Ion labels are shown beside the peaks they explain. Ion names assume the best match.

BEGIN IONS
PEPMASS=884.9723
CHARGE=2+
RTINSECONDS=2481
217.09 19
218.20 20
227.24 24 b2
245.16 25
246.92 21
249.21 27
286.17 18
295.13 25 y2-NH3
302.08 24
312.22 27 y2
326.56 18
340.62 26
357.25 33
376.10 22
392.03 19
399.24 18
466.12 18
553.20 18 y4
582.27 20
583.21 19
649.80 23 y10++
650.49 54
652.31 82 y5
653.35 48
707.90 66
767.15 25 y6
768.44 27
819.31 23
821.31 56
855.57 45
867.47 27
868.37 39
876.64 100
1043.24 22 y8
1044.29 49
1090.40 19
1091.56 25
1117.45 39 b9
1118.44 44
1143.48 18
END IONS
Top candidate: LIEDRVFEDVIQHR
Estimated confidence: 99%
PTMs: none; Theoretical neutral mass: 1767.9268 Da; Precursor mass error: +1.8 ppm; Backbone bonds with an ion: 7 of 13; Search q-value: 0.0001; Measured neutral mass: 1767.930 Da

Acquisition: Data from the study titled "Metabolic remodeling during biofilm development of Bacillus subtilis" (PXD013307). Sample source (organism): Bacillus subtilis subsp. subtilis NCIB 3610 = ATCC 6051 = DSM 10. Sample conditions: strain: NCIB 3610; material: pellicle biofilm cells; time: 28 h. The peptides come from proteins digested with trypsin. Fragmentation method: HCD. Low-resolution MS/MS; allow 0.5 m/z on fragment masses.